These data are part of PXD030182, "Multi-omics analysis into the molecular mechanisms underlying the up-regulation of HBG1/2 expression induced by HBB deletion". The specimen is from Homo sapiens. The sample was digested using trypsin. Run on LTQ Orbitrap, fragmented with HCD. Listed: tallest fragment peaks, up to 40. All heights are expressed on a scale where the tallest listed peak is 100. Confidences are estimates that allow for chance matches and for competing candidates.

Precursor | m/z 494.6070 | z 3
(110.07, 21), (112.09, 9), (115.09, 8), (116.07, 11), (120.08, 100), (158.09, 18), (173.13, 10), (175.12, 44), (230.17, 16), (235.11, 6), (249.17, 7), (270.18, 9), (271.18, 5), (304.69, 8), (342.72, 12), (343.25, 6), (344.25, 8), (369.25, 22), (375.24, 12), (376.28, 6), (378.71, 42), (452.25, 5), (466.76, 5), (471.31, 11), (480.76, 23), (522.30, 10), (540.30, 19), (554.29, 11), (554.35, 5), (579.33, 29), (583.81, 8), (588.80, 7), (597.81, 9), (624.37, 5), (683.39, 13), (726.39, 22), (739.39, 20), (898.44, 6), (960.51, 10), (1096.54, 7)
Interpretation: [TMT6plex]-RPTGDFGFSLR
ID confidence: secure
Not ruled out: -
Theoretical neutral mass: 1480.7990 Da
Explained intensity: 69%
Bond coverage: 8 of 10
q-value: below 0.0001
Protein's organism: Homo sapiens
Measured neutral mass: 1480.799 Da
Order not fixed by the main ion series: P2-T3, G4-D5
Peak annotations:
- 175.12: y1
- 375.24: y3
- 522.30: y4
- 579.33: y5
- 726.39: y6
- 898.44: y8
- 1096.54: y10
- 378.71: b5²⁺
- 452.25: b6²⁺
- 960.51: b7
- 480.76: b7²⁺
- 554.29: b8²⁺
- 597.81: b9²⁺
- 158.09: y1-NH3
- 271.18: y2-NH3
- 624.37: b4-NH3
- 739.39: b5-NH3
- 588.80: b9-H2O²⁺
- 235.11: int(FS)
- 112.09: imm. R-NH3
- 120.08: imm. F
- 230.17: whole tag